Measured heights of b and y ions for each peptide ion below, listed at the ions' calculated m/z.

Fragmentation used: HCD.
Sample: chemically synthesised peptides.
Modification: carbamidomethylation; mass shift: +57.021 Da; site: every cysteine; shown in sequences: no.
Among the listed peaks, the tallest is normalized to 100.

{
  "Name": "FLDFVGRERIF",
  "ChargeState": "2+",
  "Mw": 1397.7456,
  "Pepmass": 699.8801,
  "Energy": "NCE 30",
  "peaks": [[512.29, 100, "y8++"], [626.35, 73, "y10++"], [560.80, 36, "b9++"], [166.09, 27, "y1"], [376.19, 18, "b3"], [569.80, 18, "y9++"], [617.34, 9, "b10++"]]
}

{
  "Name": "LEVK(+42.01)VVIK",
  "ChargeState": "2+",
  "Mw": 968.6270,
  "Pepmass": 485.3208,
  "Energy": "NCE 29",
  "peaks": [[727.51, 100, "y6"], [243.13, 63, "b2"], [856.55, 39, "y7"], [628.44, 31, "y5"], [364.26, 18, "y6++"], [147.11, 17, "y1"], [458.33, 15, "y4"], [260.20, 13, "y2"], [359.27, 12, "y3"], [611.38, 6, "b5"], [512.31, 4, "b4"], [710.44, 4, "b6"], [342.20, 3, "b3"]]
}

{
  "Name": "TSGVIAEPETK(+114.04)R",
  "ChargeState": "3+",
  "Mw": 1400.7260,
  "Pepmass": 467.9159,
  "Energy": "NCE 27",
  "peaks": [[372.70, 100, "y5++"], [744.40, 81, "y5"], [518.30, 23, "y3"], [647.35, 15, "y4"], [529.30, 14, "b6"], [345.18, 13, "b4"], [944.48, 13, "y7"], [189.09, 12, "b2"], [873.44, 10, "y6"], [458.26, 9, "b5"], [246.11, 6, "b3"], [417.26, 4, "y2"], [658.34, 4, "b7"], [175.12, 3, "y1"], [437.22, 2, "y6++"], [472.74, 2, "y7++"], [607.33, 2, "y10++"], [1057.56, 2, "y8"], [650.85, 1, "y11++"]]
}

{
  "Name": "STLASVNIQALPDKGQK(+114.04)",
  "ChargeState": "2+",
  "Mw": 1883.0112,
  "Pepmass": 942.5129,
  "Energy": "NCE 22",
  "peaks": [[786.41, 100, "y6"], [1098.59, 42, "y9"], [1325.72, 24, "y11"], [899.49, 23, "y7"], [970.53, 23, "y8"], [261.16, 14, "y1"], [985.53, 14, "b10"], [791.93, 12, "y14++"], [756.41, 11, "y13++"], [848.47, 10, "y15++"], [1211.67, 10, "y10"], [1623.87, 9, "b16"], [914.49, 8, "b9"], [574.33, 7, "y4"], [1511.82, 7, "y13"], [373.21, 6, "b4"], [446.24, 6, "y3"], [559.31, 5, "b6"], [673.35, 5, "b7"], [1424.79, 5, "y12"], [460.24, 4, "b5"], [712.90, 3, "y12++"], [302.17, 2, "b3"], [389.21, 2, "y2"], [689.36, 2, "y5"], [1310.70, 2, "b13"], [1495.81, 2, "b15"], [1195.67, 1, "b12"], [1438.79, 1, "b14"], [1582.85, 1, "y14"]]
}